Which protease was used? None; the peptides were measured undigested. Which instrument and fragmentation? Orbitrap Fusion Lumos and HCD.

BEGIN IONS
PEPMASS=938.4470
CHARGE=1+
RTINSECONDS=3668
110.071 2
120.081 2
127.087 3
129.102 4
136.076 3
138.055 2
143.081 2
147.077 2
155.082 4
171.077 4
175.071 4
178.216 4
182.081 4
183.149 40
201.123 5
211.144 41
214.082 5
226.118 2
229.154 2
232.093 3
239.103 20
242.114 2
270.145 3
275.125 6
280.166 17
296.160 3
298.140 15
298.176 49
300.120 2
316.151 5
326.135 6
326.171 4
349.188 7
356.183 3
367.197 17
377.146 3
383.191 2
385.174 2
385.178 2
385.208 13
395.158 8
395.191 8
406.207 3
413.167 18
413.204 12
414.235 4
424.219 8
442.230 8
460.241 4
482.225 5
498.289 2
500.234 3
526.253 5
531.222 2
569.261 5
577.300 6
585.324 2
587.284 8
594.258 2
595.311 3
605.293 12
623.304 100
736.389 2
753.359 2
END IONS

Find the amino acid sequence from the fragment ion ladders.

Precursor neutral mass is 937.440 Da (m/z 938.4470, charge state 1+).

y series, read from the C-terminus, beginning at water plus a proton (19.018):
y1 182.081: +163.063 = Y
y2 239.103: +57.022 = G
y3 326.135: +87.032 = S
y4 413.167: +87.032 = S
y5 526.253: +113.086 = L/I
y6 623.304: +97.051 = P
y7 736.389: +113.085 = L/I
From the last y ion up to MH+: 202.06 = possibly A + M, or C + V, or D + S (order not shown)

The b-ion series, read from the N-terminus, with a start of 1.007 (one proton):
b? 316.151: +315.144 = a gap (residues unknown)
b? 413.204: +97.053 = P

Result: <202.06>LPLSSGY, incomplete where a mass is shown. Each L may be isoleucine.

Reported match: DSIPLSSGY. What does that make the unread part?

202.06 Da is DS, whose residues add up to 202.059.
Total: 937.439 Da calculated, 937.440 Da from the precursor.

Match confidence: very strong
Fragment ions:
m/z 182.081: y(1)
m/z 239.103: y(2)
m/z 326.135: y(3)
m/z 413.167: y(4)
m/z 526.253: y(5)
m/z 623.304: y(6)
m/z 736.389: y(7)
m/z 316.151: b(3)
m/z 413.204: b(4)
m/z 395.158: y(4)-H2O
m/z 605.293: y(6)-H2O
m/z 395.191: b(4)-H2O
m/z 595.311: b(6)-H2O
m/z 175.071: a(2)
m/z 385.208: a(4)
m/z 214.082: int SSG-H2O
m/z 232.093: int SSG
m/z 280.166: int SIP-H2O
m/z 298.176: int SIP
m/z 442.230: int PLSSG
m/z 136.076: imm. Y